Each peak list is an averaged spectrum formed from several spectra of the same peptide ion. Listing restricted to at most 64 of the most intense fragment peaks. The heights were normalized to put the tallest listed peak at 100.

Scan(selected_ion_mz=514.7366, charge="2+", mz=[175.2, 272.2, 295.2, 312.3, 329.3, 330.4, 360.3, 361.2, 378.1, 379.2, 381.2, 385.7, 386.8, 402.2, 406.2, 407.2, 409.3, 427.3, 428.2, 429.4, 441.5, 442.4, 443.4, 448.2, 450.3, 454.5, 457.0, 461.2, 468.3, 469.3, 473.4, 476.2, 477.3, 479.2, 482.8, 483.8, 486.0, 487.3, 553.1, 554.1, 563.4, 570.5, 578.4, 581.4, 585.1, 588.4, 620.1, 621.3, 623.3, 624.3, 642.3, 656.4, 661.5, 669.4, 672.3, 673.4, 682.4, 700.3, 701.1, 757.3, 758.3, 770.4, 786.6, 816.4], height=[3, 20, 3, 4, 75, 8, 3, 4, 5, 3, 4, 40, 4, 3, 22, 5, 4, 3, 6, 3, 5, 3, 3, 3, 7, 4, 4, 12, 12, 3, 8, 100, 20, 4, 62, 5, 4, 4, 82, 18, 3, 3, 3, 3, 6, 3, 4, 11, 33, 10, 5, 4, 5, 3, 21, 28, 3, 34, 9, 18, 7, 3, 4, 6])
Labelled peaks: 175.2 y1+; 272.2 y2+; 329.3 y3+; 476.2 y4+; 623.3 y5+; 770.4 y6+; 385.7 y6++; 406.2 b3+; 553.1 b4+; 700.3 b5+; 757.3 b6+; 378.1 a3+; 672.3 a5+; 407.2 b3+ iso1; 477.3 y4+ iso1; 554.1 b4+ iso1; 624.3 y5+ iso1; 758.3 b6+ iso1
Rank 1: Q(pyro)FFM(ox)FGPR
Confidence: confident
Competing matches: none found
PTMs: cyclisation to pyroglutamate on Q1 and oxidation on M4
Chemical formula: C50H65N11O11S
Matched intensity: 63%
Bond coverage: 6 of 7
Source protein: Alpha-2-macroglobulin (yfhM, P76578)
Protein positions: 387-394
Organism: Escherichia coli

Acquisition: The sample analysed here came from Escherichia coli. The fragmentation method was CID. MS2 resolution: low (0.5 m/z tolerance).